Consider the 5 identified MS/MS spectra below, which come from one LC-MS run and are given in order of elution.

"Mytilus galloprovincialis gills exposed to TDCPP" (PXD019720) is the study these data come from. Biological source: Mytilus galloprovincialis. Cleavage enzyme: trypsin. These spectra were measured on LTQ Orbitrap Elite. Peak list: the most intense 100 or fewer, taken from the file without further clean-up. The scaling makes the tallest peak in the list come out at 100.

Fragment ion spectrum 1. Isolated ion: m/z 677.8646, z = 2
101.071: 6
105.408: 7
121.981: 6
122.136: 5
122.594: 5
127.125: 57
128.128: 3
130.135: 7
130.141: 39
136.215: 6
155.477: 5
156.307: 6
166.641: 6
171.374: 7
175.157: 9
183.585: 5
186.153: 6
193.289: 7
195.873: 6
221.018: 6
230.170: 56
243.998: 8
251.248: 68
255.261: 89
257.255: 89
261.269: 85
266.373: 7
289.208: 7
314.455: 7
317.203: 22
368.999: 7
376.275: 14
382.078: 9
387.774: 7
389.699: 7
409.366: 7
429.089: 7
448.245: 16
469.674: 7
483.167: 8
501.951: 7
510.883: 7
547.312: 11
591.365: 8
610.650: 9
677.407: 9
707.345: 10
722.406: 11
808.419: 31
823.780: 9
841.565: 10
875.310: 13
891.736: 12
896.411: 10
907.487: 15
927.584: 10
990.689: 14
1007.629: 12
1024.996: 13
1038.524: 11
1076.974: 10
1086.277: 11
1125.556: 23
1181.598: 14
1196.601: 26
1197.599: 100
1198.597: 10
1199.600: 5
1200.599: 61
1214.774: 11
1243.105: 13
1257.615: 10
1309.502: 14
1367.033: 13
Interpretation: [TMT6plex]-SMVC[Carbamidomethyl]GSQK[TMT6plex] - fairly high
Modifications: a TMT 6/10/11-plex tag on the N-terminus, carbamidomethylation on C4 and a TMT 6/10/11-plex tag on K8; Chemical formula: C50[13C]8H101N13[15N]2O17S2; Neutral mass: 1353.715 Da; Stretches of unproven order: S6-Q7
Peak annotations: tag reporter at 127.13, intact tag at 230.17, tag reporter at 130.14, y5 at 808.42, b1 at 317.20, b2 at 448.25, y6 at 907.49, y1 at 376.28, y7 at 1038.52, b3 at 547.31, b4 at 707.35, y3 at 591.37, tag reporter at 130.14, a1 at 289.21, immonium Q at 101.07, tag reporter at 128.13

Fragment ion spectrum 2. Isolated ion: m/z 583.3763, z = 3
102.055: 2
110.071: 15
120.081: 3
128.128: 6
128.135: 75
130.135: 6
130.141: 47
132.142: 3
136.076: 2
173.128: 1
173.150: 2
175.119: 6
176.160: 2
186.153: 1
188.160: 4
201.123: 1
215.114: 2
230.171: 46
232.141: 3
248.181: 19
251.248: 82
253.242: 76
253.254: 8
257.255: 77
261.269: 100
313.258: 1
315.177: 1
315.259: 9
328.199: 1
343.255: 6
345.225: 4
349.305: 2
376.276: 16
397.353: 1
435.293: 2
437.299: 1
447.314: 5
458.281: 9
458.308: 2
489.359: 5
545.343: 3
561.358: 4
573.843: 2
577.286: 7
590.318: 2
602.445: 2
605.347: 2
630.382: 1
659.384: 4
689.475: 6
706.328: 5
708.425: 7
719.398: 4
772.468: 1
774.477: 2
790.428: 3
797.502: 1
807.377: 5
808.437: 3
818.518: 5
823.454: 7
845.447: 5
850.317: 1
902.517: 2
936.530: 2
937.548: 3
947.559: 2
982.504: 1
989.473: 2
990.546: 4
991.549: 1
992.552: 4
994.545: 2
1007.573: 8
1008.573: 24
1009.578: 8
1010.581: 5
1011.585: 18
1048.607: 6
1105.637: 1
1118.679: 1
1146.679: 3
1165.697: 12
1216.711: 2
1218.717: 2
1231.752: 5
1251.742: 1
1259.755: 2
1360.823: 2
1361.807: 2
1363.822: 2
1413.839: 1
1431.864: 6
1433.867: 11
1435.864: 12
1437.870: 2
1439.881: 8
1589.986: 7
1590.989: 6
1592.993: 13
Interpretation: [TMT6plex]-LK[TMT6plex]TEESLLK[TMT6plex] - fairly high
Modifications: a TMT 6/10/11-plex tag on the N-terminus, a TMT 6/10/11-plex tag on K2 and a TMT 6/10/11-plex tag on K9; Chemical formula: C71[13C]12H145N14[15N]3O22; Neutral mass: 1747.107 Da; Stretches of unproven order: none
Peak annotations: tag reporter at 128.14, tag reporter at 130.14, intact tag at 230.17, y1 at 376.28, a1 at 315.26, tag reporter at 130.14, y4 at 689.48, y7 at 1048.61, b1 at 343.26, tag reporter at 128.13, y2 at 489.36, y5 at 818.52, b6 at 1146.68, y6 at 947.56, b6^2+ at 573.84, y3 at 602.45, b7 at 1259.76, immonium E at 102.06, a6 at 1118.68, b7^2+ at 630.38

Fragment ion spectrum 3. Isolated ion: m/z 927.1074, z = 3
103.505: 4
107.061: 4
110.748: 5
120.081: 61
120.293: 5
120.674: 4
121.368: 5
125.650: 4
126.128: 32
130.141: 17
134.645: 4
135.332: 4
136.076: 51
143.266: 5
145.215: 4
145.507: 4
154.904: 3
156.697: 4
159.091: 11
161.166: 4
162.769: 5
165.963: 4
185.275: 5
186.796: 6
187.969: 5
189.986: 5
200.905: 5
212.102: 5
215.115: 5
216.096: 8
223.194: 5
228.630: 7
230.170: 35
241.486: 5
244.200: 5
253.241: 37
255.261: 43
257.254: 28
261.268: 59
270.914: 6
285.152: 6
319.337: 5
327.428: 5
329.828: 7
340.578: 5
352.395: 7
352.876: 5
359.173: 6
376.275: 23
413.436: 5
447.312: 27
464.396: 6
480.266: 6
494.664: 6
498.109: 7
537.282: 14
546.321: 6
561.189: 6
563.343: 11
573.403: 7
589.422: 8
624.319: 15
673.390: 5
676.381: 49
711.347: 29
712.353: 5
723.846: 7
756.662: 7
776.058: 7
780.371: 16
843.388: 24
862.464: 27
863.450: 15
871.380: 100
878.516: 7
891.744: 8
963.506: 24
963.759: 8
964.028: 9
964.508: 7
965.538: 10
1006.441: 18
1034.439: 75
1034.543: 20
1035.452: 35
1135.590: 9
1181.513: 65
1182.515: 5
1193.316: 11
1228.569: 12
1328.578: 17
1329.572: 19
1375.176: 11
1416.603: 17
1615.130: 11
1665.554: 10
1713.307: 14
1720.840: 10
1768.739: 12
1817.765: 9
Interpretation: [TMT6plex]-SYGSSC[Carbamidomethyl]YFFSQTTATWNDAK[TMT6plex] - high
Modifications: a TMT 6/10/11-plex tag on the N-terminus, carbamidomethylation on C6 and a TMT 6/10/11-plex tag on K20; Chemical formula: C119[13C]8H181N27[15N]2O39S; Neutral mass: 2778.300 Da; Stretches of unproven order: S1-Y2, S10-T12, N17-D18
Peak annotations: b6 at 871.38, b7 at 1034.44, b8 at 1181.51, immonium F at 120.08, immonium Y at 136.08, y4 at 676.38, intact tag at 230.17, b7 isotope at 1035.45, tag reporter at 126.13, b5 at 711.35, y5 at 862.46, y2 at 447.31, a6 at 843.39, y6 at 963.51, y1 at 376.28, y7 at 1034.54, b9 isotope at 1329.57, a7 at 1006.44, tag reporter at 130.14, b9 at 1328.58, b4 at 624.32, b3 at 537.28, immonium W at 159.09, y8 at 1135.59, internal-SQ at 216.10, y6 isotope at 964.51, internal-ATW at 359.17, b2 at 480.27, b8 isotope at 1182.52, b5 isotope at 712.35

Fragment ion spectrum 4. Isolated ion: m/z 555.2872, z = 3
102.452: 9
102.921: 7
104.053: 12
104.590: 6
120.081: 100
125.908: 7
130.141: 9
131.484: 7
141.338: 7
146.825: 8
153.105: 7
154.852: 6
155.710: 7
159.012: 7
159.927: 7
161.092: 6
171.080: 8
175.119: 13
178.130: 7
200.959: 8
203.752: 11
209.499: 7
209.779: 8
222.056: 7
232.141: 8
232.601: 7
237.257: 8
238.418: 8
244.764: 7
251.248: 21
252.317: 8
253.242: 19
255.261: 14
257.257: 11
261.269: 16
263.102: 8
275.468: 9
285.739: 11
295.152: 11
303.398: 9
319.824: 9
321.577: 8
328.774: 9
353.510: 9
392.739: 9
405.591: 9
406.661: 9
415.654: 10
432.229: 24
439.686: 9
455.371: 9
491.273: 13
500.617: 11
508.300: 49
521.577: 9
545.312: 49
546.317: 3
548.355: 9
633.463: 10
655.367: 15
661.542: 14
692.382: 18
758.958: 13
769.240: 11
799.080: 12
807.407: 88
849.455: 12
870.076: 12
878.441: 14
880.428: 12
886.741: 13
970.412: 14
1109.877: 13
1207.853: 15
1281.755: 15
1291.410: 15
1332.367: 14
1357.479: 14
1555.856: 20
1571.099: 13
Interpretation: [TMT6plex]-SDIFDAMFPVHR - high
Modifications: a TMT 6/10/11-plex tag on the N-terminus; Chemical formula: C73[13C]4H115N18[15N]O20S; Neutral mass: 1662.840 Da; Stretches of unproven order: S1-D2, P9-H11
Peak annotations: immonium F at 120.08, b5 at 807.41, b3 at 545.31, y4 at 508.30, b2 at 432.23, b4 at 692.38, y5 at 655.37, b6 at 878.44, y4-NH3 at 491.27, y1 at 175.12, immonium M at 104.05, y2-NH3 at 295.15, tag reporter at 130.14, b3 isotope at 546.32

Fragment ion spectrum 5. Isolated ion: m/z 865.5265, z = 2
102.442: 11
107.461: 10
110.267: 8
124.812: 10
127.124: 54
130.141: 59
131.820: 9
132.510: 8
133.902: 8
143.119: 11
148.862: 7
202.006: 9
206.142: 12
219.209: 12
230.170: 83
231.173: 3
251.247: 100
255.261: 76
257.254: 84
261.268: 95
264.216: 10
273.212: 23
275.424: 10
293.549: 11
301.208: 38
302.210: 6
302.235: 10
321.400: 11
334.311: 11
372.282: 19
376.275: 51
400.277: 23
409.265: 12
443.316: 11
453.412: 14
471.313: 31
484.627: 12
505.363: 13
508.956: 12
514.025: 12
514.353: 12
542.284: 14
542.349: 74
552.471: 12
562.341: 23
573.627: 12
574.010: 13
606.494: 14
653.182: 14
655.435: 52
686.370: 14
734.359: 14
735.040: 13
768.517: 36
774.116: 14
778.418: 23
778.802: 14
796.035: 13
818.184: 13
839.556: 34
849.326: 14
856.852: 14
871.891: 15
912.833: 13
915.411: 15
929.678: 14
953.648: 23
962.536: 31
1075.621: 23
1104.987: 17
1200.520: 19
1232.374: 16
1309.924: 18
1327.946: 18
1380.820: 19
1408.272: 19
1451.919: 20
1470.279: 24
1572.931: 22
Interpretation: [TMT6plex]-AVAALLAITDADK[TMT6plex] - high
Modifications: a TMT 6/10/11-plex tag on the N-terminus and a TMT 6/10/11-plex tag on K13; Chemical formula: C72[13C]8H138N16[15N]2O23; Neutral mass: 1729.038 Da; Stretches of unproven order: T9-D10, A11-D12
Peak annotations: intact tag at 230.17, b4 at 542.35, tag reporter at 130.14, tag reporter at 127.12, b5 at 655.44, y1 at 376.28, b1 at 301.21, b6 at 768.52, b7 at 839.56, b3 at 471.31, y7 at 962.54, y3 at 562.34, y5 at 778.42, a1 at 273.21, y8 at 1075.62, b2 at 400.28, a2 at 372.28, a4 at 514.35, a3 at 443.32, b1 isotope at 302.21, intact tag isotope at 231.17